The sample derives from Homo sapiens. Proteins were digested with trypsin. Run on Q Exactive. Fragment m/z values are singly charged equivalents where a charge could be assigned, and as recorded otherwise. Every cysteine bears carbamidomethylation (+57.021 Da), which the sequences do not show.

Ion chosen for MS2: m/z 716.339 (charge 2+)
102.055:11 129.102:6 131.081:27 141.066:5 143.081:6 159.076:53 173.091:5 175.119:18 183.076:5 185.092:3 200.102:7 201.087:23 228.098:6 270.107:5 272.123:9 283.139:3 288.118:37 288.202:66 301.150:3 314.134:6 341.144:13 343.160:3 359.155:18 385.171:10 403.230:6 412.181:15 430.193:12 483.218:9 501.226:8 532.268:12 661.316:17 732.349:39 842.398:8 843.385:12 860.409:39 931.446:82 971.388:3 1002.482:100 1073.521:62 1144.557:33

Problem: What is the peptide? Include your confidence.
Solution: SAEAAAAQAEEDLR
Estimated probability: 0.99
Other possibilities: none in contention

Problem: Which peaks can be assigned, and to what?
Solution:
- y1, 175.119
- y2, 288.202
- y3, 403.230
- y4, 532.268
- y5, 661.316
- y6, 732.349
- y7, 860.409
- y8, 931.446
- y9, 1002.482
- y10, 1073.521
- y11, 1144.557
- b2, 159.076
- b3, 288.118
- b4, 359.155
- b5, 430.193
- b6, 501.226
- y7-H2O, 842.398
- y7-NH3, 843.385
- b2-H2O, 141.066
- b3-H2O, 270.107
- b4-H2O, 341.144
- b5-H2O, 412.181
- b6-H2O, 483.218
- a2, 131.081
- int AA, 143.081
- int AE-CO, 173.091
- int AE-H2O, 183.076
- int AQ, 200.102
- int AE, 201.087
- int AEA, 272.123
- int AEAA, 343.160
- Imm-E, 102.055

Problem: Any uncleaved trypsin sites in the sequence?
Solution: None were missed.

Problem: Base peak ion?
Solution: m/z 1002.482, ion y9, the last 9 residues (AAQAEEDLR), charge 1+.

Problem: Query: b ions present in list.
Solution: b2, b3, b4, b5 and b6.